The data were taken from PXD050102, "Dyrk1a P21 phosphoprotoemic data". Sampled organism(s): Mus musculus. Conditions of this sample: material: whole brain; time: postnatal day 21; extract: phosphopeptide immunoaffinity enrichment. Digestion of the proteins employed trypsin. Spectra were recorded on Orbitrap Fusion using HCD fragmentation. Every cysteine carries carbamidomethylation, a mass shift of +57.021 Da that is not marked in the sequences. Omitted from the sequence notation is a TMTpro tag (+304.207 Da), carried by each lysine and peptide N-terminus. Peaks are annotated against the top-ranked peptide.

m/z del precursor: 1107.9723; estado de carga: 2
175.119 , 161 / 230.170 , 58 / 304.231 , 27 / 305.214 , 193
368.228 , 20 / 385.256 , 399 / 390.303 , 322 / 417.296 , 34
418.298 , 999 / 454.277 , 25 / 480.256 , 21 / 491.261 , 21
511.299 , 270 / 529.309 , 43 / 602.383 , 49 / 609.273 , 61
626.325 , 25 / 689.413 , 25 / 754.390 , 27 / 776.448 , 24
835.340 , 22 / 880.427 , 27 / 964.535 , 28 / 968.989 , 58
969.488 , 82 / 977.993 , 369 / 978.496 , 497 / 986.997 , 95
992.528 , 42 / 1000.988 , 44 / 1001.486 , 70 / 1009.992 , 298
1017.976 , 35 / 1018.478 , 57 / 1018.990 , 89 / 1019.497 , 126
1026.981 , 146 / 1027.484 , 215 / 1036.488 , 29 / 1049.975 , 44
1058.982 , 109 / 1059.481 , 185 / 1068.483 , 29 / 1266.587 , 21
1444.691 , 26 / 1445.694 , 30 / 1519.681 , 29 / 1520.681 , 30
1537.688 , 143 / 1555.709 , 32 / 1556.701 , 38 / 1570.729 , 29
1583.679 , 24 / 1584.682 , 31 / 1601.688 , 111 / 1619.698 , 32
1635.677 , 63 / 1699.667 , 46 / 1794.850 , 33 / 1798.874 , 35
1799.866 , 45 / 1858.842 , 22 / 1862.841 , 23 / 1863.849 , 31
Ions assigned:
* 175.119 = y1
* 385.256 = y3
* 609.273 = y5
* 418.298 = b1
* 602.383 = b3
* 689.413 = b4
* 776.448 = b5
* 992.528 = b7
* 368.228 = y3-NH3
* 454.277 = y4-H3PO4
* 511.299 = y5-H3PO4
* 626.325 = y6-H3PO4
* 754.390 = y7-H3PO4
* 835.340 = y7-NH3
* 1699.667 = y16-H3PO4
* 390.303 = a1
* 1058.982 = p-H3PO4++
* 305.214 = tag ion
* 1059.481 = p-H3PO4++ iso1
Putative peptide: LPSSSSEM(ox)GS(ph)QDGS(ph)PLR (prob. 0.85); else LPSSSS(ph)EM(ox)GSQDGS(ph)PLR (prob. 0.10)
PTMs: oxidation on M8, phosphorylation on S10 and phosphorylation on S14
Backbone bonds with an ion: 8 of 16
Protein match: Glutathione hydrolase 7 (Ggt7, Q99JP7)
Position in protein: 70-86
Species: Mus musculus
Order not fixed by the main ion series: P2-S3, S6-E7, M8-D12, G13-S14, P15-L16